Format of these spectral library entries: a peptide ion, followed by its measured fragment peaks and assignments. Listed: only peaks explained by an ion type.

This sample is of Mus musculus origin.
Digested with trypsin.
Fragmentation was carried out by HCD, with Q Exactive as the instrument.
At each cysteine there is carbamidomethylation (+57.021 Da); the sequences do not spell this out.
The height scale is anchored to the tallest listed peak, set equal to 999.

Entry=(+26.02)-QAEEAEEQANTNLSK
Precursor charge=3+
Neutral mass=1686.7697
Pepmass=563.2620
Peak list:
127.086  171 "a(1)"
129.102  326 "y(1)-H2O"
130.086  152 "y(1)-NH3"
147.112  214 "y(1)"
155.081  183 "b(1)"
173.091  78 "int AE-CO"
183.075  120 "int AE-H2O"
198.123  351 "a(2)"
201.086  280 "int AE"
209.091  564 "b(2)-NH3"
216.097  388 "int NT"
216.134  100 "y(2)-H2O"
226.118  577 "b(2)"
228.133  74 "int NL"
234.144  551 "y(2)"
240.097  506 "int EQ-H2O"
241.081  610 "int EE-H2O"
258.107  152 "int EQ"
259.092  312 "int EE"
327.164  101 "a(3)"
338.133  446 "b(3)-NH3"
347.228  295 "y(3)"
355.160  641 "b(3)"
429.226  81 "y(8)-H2O++"
443.224  89 "int NTNL"
456.207  96 "a(4)"
461.271  225 "y(4)"
467.176  359 "b(4)-NH3"
484.202  999 "b(4)"
537.228  117 "b(5)-H2O"
538.212  210 "b(5)-NH3"
555.239  756 "b(5)"
658.349  86 "y(6)-H2O"
659.334  196 "y(6)-NH3"
676.360  649 "y(6)"
684.281  427 "b(6)"
730.372  127 "y(7)-NH3"
747.397  791 "y(7)"
858.428  219 "y(8)-NH3"
875.455  180 "y(8)"
$$$$
How sure: 0.90